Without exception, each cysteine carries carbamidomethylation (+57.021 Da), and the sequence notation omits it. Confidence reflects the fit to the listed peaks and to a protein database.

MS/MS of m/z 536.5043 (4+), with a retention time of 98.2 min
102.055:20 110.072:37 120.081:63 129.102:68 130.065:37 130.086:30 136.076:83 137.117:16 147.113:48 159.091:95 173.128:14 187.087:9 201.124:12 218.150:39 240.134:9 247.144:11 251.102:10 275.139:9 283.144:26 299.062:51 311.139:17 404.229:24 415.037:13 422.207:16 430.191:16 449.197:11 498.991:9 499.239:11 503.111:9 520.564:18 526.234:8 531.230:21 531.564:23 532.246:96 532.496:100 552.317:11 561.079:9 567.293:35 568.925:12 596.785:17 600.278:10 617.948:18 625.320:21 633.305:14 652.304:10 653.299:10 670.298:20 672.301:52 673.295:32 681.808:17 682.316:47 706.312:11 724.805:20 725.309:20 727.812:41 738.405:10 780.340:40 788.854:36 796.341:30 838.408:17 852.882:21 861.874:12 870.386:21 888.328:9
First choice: KYFLHDDRDDGVDYWAK, probability 0.99
Mods: none | Elemental formula: C98H135N25O30 | Calculated mass: 2141.9807 Da | Precursor mass error: +3.5 ppm | Intensity explained: 76% | Backbone bonds with an ion: 13 of 16 | Precursor neutral mass: 2141.988 Da | Order not shown by the fragments: D7-D10
Fragment ions:
imm H	110.072
imm F	120.081
y1-18	129.102
y1-17	130.086
imm Y	136.076
y1	147.113
imm W	159.091
y2-17	201.124
y2	218.150
b2-17	275.139
internal YF-28	283.144
internal YF	311.139
y3	404.229
b3-17	422.207
b13(3+)	526.234
y13(3+)	531.230
y13(3+)+i	531.564
precursor-17(4+)	532.246
precursor-17(4+)+i	532.496
b4	552.317
y4	567.293
y14(3+)	568.925
y15(3+)	617.948
b10(2+)	653.299
y11(2+)	670.298
y16(3+)	672.301
b11-17(2+)	673.295
b11(2+)	681.808
y5	682.316
y12(2+)	727.812
b13-17(2+)	780.340
b13(2+)	788.854
y13(2+)	796.341
y7	838.408
y14(2+)	852.882
b14-17(2+)	861.874
b14(2+)	870.386

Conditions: Sampled organism(s): Homo sapiens. The sample: material: prostate tissue, FFPE radical prostatectomy; extract: whole cell protein extract, FASP digest; method: super-SILAC spike-in, SAX fractionation, Q Exactive. Peptides were produced with trypsin as the protease. These are HCD spectra.